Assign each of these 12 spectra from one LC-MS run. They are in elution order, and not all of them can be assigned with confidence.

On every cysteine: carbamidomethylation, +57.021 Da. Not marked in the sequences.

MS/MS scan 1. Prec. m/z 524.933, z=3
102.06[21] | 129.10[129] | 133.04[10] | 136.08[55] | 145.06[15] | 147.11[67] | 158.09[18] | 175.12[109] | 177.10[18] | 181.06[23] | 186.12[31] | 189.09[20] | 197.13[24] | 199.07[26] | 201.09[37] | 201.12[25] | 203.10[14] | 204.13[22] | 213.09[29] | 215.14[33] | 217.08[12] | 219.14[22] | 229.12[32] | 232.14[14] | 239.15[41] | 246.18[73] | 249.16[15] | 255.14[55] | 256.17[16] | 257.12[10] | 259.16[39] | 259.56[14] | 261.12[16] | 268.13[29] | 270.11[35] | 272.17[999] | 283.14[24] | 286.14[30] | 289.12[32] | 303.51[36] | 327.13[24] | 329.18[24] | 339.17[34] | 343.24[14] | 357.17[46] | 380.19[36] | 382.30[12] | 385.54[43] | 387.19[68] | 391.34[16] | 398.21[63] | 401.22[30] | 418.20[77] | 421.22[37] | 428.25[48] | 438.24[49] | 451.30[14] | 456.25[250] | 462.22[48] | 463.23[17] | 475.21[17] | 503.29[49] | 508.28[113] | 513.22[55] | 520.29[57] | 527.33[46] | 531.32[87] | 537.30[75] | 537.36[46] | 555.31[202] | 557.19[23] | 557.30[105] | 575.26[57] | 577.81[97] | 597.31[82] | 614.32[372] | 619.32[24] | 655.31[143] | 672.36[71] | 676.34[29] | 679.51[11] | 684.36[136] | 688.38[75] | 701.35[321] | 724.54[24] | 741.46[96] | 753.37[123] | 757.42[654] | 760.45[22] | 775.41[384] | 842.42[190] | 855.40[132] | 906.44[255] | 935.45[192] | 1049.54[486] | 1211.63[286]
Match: unassigned
Measured neutral mass: 1571.777 Da

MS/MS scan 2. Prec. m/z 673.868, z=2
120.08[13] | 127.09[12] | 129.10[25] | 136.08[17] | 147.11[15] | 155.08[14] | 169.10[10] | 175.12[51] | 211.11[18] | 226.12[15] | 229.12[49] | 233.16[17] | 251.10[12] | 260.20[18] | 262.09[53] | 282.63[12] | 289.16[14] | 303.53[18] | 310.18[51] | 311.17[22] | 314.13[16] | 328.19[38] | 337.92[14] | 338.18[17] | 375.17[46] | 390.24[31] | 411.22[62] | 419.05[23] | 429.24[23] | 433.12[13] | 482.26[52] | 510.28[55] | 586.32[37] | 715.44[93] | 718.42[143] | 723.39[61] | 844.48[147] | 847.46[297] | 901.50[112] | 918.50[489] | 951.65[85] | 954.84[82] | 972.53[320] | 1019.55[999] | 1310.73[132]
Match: [Formyl]-VTVTAESQLSKR, probable
Molecular formula: C56H99N17O21
Measured neutral mass: 1345.721 Da
Identified fragments:
mz,ion
175.12,y1
211.11,b2-H2O
229.12,b2
310.18,b3-H2O
328.19,b3
390.24,y3
411.22,b4-H2O
429.24,b4
482.26,b5-H2O
510.28,y9 2+
718.42,y6
847.46,y7
918.50,y8
1019.55,y9

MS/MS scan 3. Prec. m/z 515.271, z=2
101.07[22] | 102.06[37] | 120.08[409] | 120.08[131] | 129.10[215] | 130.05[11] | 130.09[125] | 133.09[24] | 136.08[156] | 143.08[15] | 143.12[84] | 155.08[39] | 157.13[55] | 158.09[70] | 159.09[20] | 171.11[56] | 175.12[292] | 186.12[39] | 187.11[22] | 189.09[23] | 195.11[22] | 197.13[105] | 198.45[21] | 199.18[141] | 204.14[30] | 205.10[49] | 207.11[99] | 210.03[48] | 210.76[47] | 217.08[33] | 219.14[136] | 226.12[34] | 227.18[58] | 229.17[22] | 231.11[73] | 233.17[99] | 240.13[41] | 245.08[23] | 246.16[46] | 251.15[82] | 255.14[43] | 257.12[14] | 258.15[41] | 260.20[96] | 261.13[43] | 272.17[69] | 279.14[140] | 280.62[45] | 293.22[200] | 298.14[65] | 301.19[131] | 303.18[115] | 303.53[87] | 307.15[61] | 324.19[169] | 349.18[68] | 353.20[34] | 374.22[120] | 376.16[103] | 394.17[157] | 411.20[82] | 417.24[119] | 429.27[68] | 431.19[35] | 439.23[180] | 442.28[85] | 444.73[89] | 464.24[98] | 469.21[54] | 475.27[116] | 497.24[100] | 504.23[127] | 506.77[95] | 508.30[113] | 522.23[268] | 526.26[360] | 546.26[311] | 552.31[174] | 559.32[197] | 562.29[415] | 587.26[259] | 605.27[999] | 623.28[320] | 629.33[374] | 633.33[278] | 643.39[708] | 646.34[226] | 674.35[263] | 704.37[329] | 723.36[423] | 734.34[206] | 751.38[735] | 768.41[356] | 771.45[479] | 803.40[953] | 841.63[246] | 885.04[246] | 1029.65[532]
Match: [Formyl]-IHDQTFLK, probable
Molecular formula: C47H72N12O14
Measured neutral mass: 1028.527 Da
Identified fragments:
mz,ion
101.07,imm. Q
120.08,imm. F
129.10,y1-H2O
130.09,y1-NH3
251.15,a2
260.20,y2
261.13,b2-H2O
279.14,b2
376.16,b3-H2O
394.17,b3
444.73,y7 2+
504.23,b4-H2O
522.23,b4
605.27,b5-H2O
623.28,b5
751.38,y6

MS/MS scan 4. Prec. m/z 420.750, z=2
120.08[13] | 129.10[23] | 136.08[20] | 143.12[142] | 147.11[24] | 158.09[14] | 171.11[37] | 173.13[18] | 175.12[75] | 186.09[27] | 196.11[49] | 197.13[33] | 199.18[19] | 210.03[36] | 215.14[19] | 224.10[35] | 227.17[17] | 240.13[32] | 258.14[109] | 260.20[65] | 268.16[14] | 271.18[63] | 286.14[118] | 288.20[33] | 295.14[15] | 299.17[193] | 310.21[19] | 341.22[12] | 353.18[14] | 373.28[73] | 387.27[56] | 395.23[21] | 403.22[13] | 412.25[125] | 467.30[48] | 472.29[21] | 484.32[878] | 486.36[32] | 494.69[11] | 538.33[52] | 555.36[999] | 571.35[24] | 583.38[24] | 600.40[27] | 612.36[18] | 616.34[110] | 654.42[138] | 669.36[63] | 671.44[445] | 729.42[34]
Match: [Formyl]-TGVAPVLR, probable
Molecular formula: C37H65N11O11
Measured neutral mass: 839.485 Da
Identified fragments:
mz,ion
143.12,VA-CO internal
158.09,y1-NH3
171.11,VA internal
175.12,y1
197.13,PV internal
258.14,a3
268.16,VAP internal
271.18,y2-NH3
286.14,b3
288.20,y2
310.21,PVL internal
387.27,y3
467.30,y4-NH3
484.32,y4
538.33,y5-NH3
555.36,y5
654.42,y6

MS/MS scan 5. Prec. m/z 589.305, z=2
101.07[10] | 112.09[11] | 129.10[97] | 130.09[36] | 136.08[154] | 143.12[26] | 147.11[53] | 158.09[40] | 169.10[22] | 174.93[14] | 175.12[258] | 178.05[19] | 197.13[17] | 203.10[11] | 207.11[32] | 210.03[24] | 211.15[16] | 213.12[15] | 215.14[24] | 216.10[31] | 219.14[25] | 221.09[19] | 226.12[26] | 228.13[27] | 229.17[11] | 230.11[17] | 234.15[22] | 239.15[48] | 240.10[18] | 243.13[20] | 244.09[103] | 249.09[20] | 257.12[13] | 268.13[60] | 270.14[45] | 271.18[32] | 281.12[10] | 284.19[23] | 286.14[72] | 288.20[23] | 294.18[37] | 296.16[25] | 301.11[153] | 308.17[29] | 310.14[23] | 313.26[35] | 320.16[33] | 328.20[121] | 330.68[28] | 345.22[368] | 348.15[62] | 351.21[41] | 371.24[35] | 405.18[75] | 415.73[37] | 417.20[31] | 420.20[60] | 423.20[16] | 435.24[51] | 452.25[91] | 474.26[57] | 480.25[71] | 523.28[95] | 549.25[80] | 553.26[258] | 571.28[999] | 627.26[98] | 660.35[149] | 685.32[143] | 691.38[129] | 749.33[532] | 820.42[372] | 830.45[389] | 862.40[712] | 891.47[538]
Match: [Formyl]-GYVGIHATGFK, probable
Molecular formula: C55H80N14O15
Measured neutral mass: 1176.595 Da
Identified fragments:
mz,ion
129.10,y1-H2O
130.09,y1-NH3
136.08,imm. Y
147.11,y1
221.09,a2
249.09,b2
294.18,y2
320.16,a3
330.68,y6 2+
348.15,b3
351.21,y3
405.18,b4
415.73,y8 2+
452.25,y4
660.35,y6
830.45,y8

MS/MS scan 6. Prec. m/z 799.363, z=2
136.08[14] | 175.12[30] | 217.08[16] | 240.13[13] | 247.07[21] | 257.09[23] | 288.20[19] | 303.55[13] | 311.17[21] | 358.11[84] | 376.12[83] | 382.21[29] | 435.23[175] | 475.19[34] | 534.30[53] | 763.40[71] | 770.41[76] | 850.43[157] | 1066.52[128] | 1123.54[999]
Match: [Formyl]-MSEVGSESTQVPYR, probable
Molecular formula: C66H104N18O26S
Measured neutral mass: 1596.711 Da
Identified fragments:
mz,ion
136.08,imm. Y
175.12,y1
217.08,SE internal
247.07,b2
358.11,b3-H2O
376.12,b3
435.23,y3
475.19,b4
534.30,y4
763.40,y6
850.43,y7
1066.52,y9
1123.54,y10

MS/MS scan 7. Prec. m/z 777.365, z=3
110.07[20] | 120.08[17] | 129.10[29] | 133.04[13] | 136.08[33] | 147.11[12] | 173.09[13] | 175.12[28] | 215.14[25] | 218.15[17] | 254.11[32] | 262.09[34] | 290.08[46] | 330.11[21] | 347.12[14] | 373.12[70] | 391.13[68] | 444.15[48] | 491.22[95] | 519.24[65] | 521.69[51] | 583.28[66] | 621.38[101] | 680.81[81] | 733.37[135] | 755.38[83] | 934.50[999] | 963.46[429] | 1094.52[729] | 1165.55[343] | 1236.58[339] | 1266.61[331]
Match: [Formyl]-DKGGLSEEHLAAMTEITGDEAK, unlikely
Measured neutral mass: 2329.073 Da
Identified fragments:
mz,ion
110.07,imm. H
129.10,y1-H2O
147.11,y1
215.14,IT internal
218.15,y2
254.11,b2-H2O
491.22,b9 2+
519.24,y5
583.28,b11 2+
733.37,y7
963.46,y9
1094.52,b10
1165.55,b11
1236.58,b12

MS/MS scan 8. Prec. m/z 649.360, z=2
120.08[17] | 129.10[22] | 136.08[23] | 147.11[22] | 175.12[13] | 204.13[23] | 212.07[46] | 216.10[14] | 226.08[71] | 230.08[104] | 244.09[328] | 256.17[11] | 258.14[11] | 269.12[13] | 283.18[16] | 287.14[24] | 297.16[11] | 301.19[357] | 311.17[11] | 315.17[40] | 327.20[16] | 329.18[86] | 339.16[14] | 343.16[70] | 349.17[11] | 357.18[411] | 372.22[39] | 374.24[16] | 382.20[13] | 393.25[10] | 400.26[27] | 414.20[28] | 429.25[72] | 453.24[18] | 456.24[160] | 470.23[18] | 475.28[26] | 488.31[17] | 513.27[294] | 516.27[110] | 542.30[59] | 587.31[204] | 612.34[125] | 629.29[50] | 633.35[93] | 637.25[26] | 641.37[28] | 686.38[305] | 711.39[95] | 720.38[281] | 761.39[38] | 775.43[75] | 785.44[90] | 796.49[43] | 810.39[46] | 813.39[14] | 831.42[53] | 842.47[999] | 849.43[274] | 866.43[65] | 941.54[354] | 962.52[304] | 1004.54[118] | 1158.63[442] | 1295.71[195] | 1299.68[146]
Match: [Formyl]-GTGLVGVVASGAPGK, probable
Molecular formula: C56H96N16O19
Measured neutral mass: 1296.705 Da
Identified fragments:
mz,ion
129.10,y1-H2O
147.11,y1
204.13,y2
216.10,a3
226.08,b3-H2O
244.09,b3
256.17,VGV internal
258.14,VAS internal
283.18,y3-H2O
287.14,ASGA internal
301.19,y3
315.17,VASG internal
327.20,GLVG internal
329.18,a4
339.16,b4-H2O
357.18,b4
372.22,y4
429.25,y5
456.24,b5
513.27,b6
516.27,y6
587.31,y7
612.34,b7
686.38,y8
842.47,y10
941.54,y11

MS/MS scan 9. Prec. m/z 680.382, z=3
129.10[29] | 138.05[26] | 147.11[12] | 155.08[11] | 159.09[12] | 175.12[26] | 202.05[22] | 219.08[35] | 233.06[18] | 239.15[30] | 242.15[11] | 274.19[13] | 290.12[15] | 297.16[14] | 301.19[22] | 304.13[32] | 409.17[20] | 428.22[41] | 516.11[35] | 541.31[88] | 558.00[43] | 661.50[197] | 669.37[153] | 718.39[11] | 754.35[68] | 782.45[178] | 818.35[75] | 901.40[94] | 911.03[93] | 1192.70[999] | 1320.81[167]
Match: AM[Oxidation]ATGVTAKPVTILQIVD[Dehydrated]GR, possible
Measured neutral mass: 2038.124 Da
Identified fragments:
mz,ion
155.08,b2-CH4SO
175.12,y1
219.08,b2
242.15,LQ internal
290.12,b3
301.19,TAK internal
428.22,y4
541.31,y5
669.37,y6
782.45,y7
911.03,y18 2+
1192.70,y11
1320.81,y12

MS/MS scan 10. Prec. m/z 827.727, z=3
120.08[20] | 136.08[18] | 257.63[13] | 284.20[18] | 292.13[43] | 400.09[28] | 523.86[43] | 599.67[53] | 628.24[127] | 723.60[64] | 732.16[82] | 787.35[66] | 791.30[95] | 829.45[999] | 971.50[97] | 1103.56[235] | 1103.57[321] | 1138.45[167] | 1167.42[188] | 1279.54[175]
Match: [Formyl]-M[Oxidation]DSHLYPDYLVPPNYDSLLGK, unlikely
Measured neutral mass: 2480.159 Da
Identified fragments:
mz,ion
136.08,imm. Y
284.20,LLG internal
628.24,b5
791.30,b6
1103.57,y10
1279.54,b10

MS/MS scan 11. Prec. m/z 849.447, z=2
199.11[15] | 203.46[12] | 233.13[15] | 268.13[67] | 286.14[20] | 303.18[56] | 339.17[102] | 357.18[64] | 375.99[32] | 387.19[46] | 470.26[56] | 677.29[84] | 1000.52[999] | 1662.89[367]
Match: [Formyl]-AVSALDIPILVCDQR, probable
Molecular formula: C73H124N20O24S
Measured neutral mass: 1696.879 Da
Identified fragments:
mz,ion
199.11,b2
268.13,b3-H2O
286.14,b3
303.18,y2
339.17,b4-H2O
357.18,b4
387.19,SALD internal
470.26,b5
677.29,y5
1000.52,y8

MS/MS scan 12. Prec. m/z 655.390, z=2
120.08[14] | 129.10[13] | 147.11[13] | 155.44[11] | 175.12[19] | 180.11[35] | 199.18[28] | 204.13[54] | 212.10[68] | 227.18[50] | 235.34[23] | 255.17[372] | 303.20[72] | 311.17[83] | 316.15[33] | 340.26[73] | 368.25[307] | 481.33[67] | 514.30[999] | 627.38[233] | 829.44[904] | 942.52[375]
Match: [Formyl]-IILISDIPNVGK, probable
Molecular formula: C60H104N14O18
Measured neutral mass: 1308.765 Da
Identified fragments:
mz,ion
129.10,y1-H2O
147.11,y1
204.13,y2
212.10,PN internal
227.18,a2
255.17,b2
303.20,y3
311.17,PNV internal
316.15,ISD internal
340.26,a3
368.25,b3
514.30,y5
627.38,y6
829.44,y8
942.52,y9

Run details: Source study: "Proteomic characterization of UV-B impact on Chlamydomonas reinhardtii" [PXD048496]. The specimen is from Chlamydomonas reinhardtii. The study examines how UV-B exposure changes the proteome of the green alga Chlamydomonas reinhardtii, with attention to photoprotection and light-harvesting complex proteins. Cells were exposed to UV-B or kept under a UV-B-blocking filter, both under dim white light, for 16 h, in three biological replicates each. The sample: material: cells, membrane-enriched pellet; treatment: UV-B; time: 16 h; medium: High Salt Medium. The peptides result from digestion with trypsin. Acquisition instrument: Q Exactive HF.